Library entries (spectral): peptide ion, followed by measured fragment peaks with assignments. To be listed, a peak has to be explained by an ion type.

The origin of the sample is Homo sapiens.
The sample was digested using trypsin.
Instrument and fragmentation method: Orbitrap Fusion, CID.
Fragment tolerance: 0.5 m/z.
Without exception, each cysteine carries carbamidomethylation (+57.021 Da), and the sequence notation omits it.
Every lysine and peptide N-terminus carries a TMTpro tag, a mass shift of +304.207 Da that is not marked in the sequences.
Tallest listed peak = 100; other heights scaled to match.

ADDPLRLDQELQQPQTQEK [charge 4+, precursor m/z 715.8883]
• 451.33 → 17 "y_1"
• 452.33 → 3 "y_1 isotope"
• 509.00 → 18 "y_6-H2O++"
• 517.95 → 45 "y_6++"
• 580.35 → 14 "y_2"
• 581.72 → 8 "y_7++"
• 606.35 → 3 "b_3"
• 665.00 → 2 "b_9++"
• 729.53 → 4 "b_10++"
• 798.46 → 3 "b_5-H2O"
• 809.46 → 3 "y_4"
• 850.19 → 17 "b_12++"
• 914.21 → 100 "b_13++"
• 1026.82 → 12 "b_15++"
• 1034.60 → 2 "y_6"
Confidence: firm, 99%